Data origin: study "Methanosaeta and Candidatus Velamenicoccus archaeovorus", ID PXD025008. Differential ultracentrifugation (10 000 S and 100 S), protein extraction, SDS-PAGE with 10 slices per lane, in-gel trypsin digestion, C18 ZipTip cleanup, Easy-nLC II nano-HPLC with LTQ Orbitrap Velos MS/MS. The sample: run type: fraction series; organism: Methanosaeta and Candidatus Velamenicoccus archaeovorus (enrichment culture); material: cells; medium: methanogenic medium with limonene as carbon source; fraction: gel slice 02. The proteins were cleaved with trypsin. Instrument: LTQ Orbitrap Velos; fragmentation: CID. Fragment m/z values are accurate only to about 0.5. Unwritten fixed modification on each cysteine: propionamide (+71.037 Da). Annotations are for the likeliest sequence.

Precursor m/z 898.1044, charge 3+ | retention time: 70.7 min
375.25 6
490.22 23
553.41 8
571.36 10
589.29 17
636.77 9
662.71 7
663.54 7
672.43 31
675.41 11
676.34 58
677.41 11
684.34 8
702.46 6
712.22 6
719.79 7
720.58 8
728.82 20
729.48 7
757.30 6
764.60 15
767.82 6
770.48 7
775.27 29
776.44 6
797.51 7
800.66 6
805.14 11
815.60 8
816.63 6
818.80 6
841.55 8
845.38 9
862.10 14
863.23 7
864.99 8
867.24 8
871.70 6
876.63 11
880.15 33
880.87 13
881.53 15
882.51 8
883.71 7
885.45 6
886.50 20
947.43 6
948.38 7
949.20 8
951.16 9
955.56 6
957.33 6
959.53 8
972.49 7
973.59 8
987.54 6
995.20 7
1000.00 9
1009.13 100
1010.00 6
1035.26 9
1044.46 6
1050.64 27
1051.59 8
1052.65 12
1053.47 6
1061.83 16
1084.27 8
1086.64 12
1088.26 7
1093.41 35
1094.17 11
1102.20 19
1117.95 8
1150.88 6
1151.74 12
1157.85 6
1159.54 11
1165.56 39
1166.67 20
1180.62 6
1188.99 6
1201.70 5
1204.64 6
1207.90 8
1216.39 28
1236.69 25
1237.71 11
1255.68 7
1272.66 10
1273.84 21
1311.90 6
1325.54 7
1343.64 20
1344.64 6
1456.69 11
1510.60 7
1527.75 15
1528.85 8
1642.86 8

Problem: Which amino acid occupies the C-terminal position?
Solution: Lysine (K)

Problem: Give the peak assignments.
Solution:
y3: 375.25
y4: 490.22
y5: 589.29
y6: 676.34
y9: 1050.64
y10: 1165.56
y11: 1236.69
y12^2: 675.41
y20^2: 1061.83
b5: 571.36
b9: 972.49
b10: 1086.64
b12: 1272.66
b12^2: 636.77
b13: 1343.64
b13^2: 672.43
b14: 1456.69
b14^2: 728.82
b15: 1527.75
b15^2: 764.60
b16: 1642.86
b18^2: 959.53
b19^2: 1009.13
b21^2: 1102.20
b22^2: 1159.54
b23^2: 1216.39
b24^2: 1273.84
y8-H2O: 885.45
b19-H2O^2: 1000.00
b21-H2O^2: 1093.41
y8-NH3 or b17-H2O^2: 886.50
b20^2 or y20-H2O^2: 1052.65
y6 isotope: 677.41
y9 isotope: 1051.59
y10 isotope: 1166.67
y11 isotope: 1237.71
b13 isotope: 1344.64
b15 isotope: 1528.85

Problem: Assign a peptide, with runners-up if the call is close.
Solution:
1) ETLNIDNTANDAALADFQVSVDIDK [0.99]